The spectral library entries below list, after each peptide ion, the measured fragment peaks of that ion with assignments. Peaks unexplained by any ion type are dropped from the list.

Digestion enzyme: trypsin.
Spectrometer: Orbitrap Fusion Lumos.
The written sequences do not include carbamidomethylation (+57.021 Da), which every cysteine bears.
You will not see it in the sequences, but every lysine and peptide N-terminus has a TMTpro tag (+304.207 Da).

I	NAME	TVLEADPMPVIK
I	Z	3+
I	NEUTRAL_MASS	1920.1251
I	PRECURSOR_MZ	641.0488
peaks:
169.133 31 PV-CO internal
197.128 30 PV internal
305.215 11 tag ion
310.212 6 PVI internal
380.765 29 y4^2
406.262 14 b1
451.320 96 y1
477.336 6 a2
487.317 5 b2-H2O
505.329 41 b2
564.404 89 y2
618.414 41 b3
663.472 24 y3
719.465 6 a4
747.457 31 b4
760.524 64 y4
818.497 17 b5
915.508 10 b6-H2O
933.520 100 b6
1030.565 7 b7
1161.613 14 b8
How sure: 0.99

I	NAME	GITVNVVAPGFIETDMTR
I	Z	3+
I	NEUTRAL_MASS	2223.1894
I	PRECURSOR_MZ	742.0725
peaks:
120.081 3 immonium F
155.081 8 PG internal
175.119 4 y1
186.124 3 VN-CO internal
214.118 10 VN internal
276.166 2 y2
302.150 14 PGF internal
315.166 4 TVN internal
362.237 3 b1
407.207 19 y3
415.233 3 PGFI internal
447.325 3 a2
475.321 16 b2
522.234 4 y4
544.278 2 PGFIE internal
558.358 15 b3-H2O
576.369 40 b3
583.778 11 y10^2
623.281 14 y5
647.442 4 a4
657.426 5 b4-H2O
675.437 35 b4
734.312 2 y6-H2O
752.324 23 y6
761.486 4 a5
789.480 100 b5
860.553 5 a6
865.408 17 y7
888.548 33 b6
987.617 10 b7
1012.476 10 y8
1058.653 6 b8
1069.498 22 y9
1148.540 3 y10-H2O
1149.528 4 y10-NH3
1166.550 78 y10
1219.574 2 y11-H2O
1237.588 25 y11
1336.655 10 y12
How sure: 0.99

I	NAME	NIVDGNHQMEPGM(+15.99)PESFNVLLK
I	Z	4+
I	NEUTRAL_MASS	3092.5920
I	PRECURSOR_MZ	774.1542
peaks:
120.081 6 immonium F
199.107 7 EP-CO internal
207.113 4 SF-CO internal
214.119 3 NV internal
227.102 14 EP internal
235.108 3 SF internal
262.119 6 FN internal
296.124 16 PES-H2O internal
302.116 16 PGM(+15.99) internal
305.215 5 tag ion
314.134 12 PES internal
349.151 4 SFN internal
419.258 5 b1
448.218 4 SFNV internal
451.320 90 y1
527.783 15 b7^2
532.344 8 b2
564.404 96 y2
575.244 17 PESFN internal
591.812 38 b8^2
631.410 8 b3
657.334 25 b9^2
674.313 11 PESFNV internal
677.487 70 y3
713.340 11 b10-NH3^2
721.854 100 b10^2
746.437 23 b4
776.556 9 y4
798.891 52 b12^2
863.401 7 b13-H2O^2
872.407 79 b13^2
890.600 7 y5
917.498 13 b6
985.457 7 b15^2
1019.964 5 b16-H2O^2
1026.566 3 a7
1028.976 3 b16^2
1054.559 8 b7
1124.694 3 y7
1159.522 4 b18^2
1182.615 4 b8
1313.660 5 b9
1442.699 19 b10
How sure: 0.99

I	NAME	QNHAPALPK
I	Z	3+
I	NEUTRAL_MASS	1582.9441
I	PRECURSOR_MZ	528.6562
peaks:
305.215 16 tag ion
342.691 38 b3^2
378.211 31 b4^2
426.737 8 b5^2
433.272 10 b1
451.321 24 y1
462.255 12 b6^2
547.318 38 b2
548.373 100 y2
684.375 20 b3
755.409 11 b4
829.551 9 y5
How sure: 0.99